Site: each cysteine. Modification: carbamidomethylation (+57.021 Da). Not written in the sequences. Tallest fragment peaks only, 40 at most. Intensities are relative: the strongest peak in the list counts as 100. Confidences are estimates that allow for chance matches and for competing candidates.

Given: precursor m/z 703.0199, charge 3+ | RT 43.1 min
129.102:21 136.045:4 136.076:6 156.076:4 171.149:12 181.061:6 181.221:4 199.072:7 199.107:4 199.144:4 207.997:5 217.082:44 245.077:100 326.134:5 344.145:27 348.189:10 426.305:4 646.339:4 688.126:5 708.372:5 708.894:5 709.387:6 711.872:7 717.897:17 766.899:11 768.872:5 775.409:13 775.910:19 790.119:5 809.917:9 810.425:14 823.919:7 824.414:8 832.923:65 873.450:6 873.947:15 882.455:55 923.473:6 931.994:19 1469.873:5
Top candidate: DEVVDDGFQEVRNKKNSK - 0.90
Calculated mass: 2106.0342 Da
Share of listed intensity explained: 82%
Bonds covered: 6 of 17
From protein: Protein PRRC2C-like (LOC113493000, A0A7E5VE28)
Residues: 1290-1307
Organism: Trichoplusia ni
Fragment annotation:
- y3, 348.189
- y12^2, 717.897
- y13^2, 775.409
- y14^2, 832.923
- y15^2, 882.455
- y16^2, 931.994
- b2, 245.077
- b3, 344.145
- y1-H2O, 129.102
- y12-H2O^2, 708.894
- y12-NH3^2, 709.387
- y13-NH3^2, 766.899
- y14-H2O^2, 823.919
- y14-NH3^2, 824.414
- y15-H2O^2, 873.450
- y15-NH3^2, 873.947
- y16-NH3^2, 923.473
- b3-H2O, 326.134
- a2, 217.082
- internal-VV-CO, 171.149
- internal-VV, 199.144
- y13^2 isotope, 775.910

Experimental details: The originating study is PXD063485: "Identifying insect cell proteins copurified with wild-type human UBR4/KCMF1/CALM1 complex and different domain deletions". Origin (species): Trichoplusia ni. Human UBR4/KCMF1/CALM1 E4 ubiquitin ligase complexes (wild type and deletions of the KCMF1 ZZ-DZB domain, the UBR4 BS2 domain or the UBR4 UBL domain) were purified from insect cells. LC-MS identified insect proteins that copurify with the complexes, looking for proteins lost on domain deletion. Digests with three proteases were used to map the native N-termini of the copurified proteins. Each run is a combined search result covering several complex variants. The sample: strain: High Five cells; material: purified recombinant human UBR4/KCMF1/CALM1 complex with copurified insect proteins; extract: HisTrap affinity and size-exclusion purification. The enzyme used for digestion was Asp-N. MS/MS on Orbitrap Exploris 480, fragmentation by HCD.